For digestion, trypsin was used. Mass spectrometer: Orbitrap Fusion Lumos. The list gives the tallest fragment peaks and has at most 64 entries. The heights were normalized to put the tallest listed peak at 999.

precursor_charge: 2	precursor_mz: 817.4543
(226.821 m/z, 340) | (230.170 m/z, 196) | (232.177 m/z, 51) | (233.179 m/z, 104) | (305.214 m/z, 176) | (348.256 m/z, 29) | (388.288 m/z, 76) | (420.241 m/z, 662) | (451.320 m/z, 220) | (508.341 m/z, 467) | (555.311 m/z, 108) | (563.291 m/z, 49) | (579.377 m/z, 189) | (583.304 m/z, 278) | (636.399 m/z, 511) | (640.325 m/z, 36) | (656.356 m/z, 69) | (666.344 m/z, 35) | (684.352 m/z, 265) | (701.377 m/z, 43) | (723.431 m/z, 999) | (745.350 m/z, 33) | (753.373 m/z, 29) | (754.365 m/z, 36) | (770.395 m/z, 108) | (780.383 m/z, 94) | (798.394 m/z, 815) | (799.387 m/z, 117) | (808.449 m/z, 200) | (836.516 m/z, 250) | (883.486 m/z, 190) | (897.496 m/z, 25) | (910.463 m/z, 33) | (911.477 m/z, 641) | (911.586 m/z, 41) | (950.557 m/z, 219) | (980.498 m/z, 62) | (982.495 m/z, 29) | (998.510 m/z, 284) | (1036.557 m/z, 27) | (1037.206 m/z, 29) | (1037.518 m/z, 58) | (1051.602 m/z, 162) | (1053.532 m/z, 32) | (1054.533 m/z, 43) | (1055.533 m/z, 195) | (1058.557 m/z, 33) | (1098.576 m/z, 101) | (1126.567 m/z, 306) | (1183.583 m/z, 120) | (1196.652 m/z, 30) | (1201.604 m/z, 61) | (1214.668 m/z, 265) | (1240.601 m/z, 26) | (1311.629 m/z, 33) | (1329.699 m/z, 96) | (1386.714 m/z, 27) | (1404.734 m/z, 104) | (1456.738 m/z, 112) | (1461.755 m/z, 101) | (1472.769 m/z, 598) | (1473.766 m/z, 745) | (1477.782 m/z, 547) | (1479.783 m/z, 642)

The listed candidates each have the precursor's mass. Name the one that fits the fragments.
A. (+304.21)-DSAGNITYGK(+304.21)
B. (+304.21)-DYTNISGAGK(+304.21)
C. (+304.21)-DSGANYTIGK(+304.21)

Select B ((+304.21)-DYTNISGAGK(+304.21)). Per candidate, the matched b and y ions number 6 for A, 18 for B and 6 for C.

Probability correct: 0.99
Peak annotations:
- tag ion, 305.214
- b1, 420.241
- y1, 451.320
- y2, 508.341
- a2, 555.311
- y3, 579.377
- b2, 583.304
- y4, 636.399
- a3, 656.356
- b3-H2O, 666.344
- b3, 684.352
- y5, 723.431
- a4, 770.395
- b4-H2O, 780.383
- b4, 798.394
- prec-H2O^2, 808.449
- y6, 836.516
- a5, 883.486
- b5, 911.477
- y7, 950.557
- b6-H2O, 980.498
- b6, 998.510
- b7-H2O, 1037.518
- y8, 1051.602
- b7, 1055.533
- a8, 1098.576
- b8, 1126.567
- b9, 1183.583
- y9-H2O, 1196.652
- y9, 1214.668